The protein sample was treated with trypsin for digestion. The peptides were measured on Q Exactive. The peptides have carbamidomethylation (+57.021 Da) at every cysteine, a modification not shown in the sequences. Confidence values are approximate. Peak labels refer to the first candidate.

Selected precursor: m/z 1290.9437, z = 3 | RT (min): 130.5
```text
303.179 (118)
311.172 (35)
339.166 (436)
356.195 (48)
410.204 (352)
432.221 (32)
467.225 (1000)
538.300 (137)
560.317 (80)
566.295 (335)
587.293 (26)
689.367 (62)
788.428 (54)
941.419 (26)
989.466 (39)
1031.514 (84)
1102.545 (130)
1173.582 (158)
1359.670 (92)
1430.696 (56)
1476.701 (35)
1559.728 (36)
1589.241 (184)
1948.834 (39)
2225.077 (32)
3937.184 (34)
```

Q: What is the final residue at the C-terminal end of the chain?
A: Arginine, R.

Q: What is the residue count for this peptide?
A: Peptide length = 35 residues.

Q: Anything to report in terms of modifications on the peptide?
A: Yes, it is modified: cyclisation to pyroglutamate on the N-terminus.

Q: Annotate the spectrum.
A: 303.179 y2; 432.221 y3; 560.317 y4; 689.367 y5; 788.428 y6; 1031.514 y8; 1102.545 y9; 1173.582 y10; 587.293 y10^2; 1359.670 y11; 1430.696 y12; 989.466 y17^2; 1589.241 y28^2; 339.166 b3; 410.204 b4; 467.225 b5; 566.295 b6; 311.172 a3; 538.300 a6; 356.195 internal VQAG

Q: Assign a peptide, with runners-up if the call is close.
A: (pyro)-QVQAGVQPETWTSGDRVATSTEEAWAANEVEKEQR [very high, 99%]